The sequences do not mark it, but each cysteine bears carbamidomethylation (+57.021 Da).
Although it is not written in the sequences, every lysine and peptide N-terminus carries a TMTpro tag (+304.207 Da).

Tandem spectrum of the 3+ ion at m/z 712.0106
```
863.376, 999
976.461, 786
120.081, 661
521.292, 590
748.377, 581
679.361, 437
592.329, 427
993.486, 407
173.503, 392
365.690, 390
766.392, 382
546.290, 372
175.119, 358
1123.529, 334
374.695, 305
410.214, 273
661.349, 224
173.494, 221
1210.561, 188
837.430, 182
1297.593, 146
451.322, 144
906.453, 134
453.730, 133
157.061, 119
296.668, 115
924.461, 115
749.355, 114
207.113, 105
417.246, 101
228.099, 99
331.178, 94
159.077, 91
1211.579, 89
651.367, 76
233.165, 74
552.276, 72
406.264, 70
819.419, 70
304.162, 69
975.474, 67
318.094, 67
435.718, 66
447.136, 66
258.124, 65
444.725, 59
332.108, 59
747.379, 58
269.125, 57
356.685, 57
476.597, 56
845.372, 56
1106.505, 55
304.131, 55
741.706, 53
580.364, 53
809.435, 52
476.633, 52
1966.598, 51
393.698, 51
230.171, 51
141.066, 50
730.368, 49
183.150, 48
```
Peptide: TDASSASSFLDSDELER (prob. 99%)
Modifications: only the fixed ones
Molecular formula: C82[13C]7H141N21[15N]2O37
Theoretical neutral mass: 2133.0034 Da
Precursor mass error: +3.1 ppm
Cleavages seen: 14 of 16
Protein match: RNA-binding protein 39 (Rbm39, Q8VH51)
Taxon: Mus musculus
Measured neutral mass: 2133.010 Da
Order not fixed by the main ion series: D11-D13
Ion assignments: {"y7+": 863.376, "y8+": 976.461, "imm F": 120.081, "b2+": 521.292, "b5-H2O+": 748.377, "b4+": 679.361, "b3+": 592.329, "b8-H2O+": 993.486, "b5+": 766.392, "y4+": 546.290, "y1+": 175.119, "y9+": 1123.529, "b4-H2O+": 661.349, "y10+": 1210.561, "b6+": 837.430, "y11+": 1297.593, "b7-H2O+": 906.453, "b7+": 924.461, "y3+": 417.246, "AS internal": 159.077, "a4+": 651.367, "b1+": 406.264, "b6-H2O+": 819.419, "y2+": 304.162, "DSD internal": 318.094, "DSDE internal": 447.136, "SDE internal": 332.108, "y7-H2O+": 845.372, "y9-NH3+": 1106.505, "a6+": 809.435, "AS-H2O internal": 141.066}

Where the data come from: The sample derives from Mus musculus. Enzymatic digestion was performed using trypsin. Fragmentation by HCD; spectra measured on Orbitrap Fusion.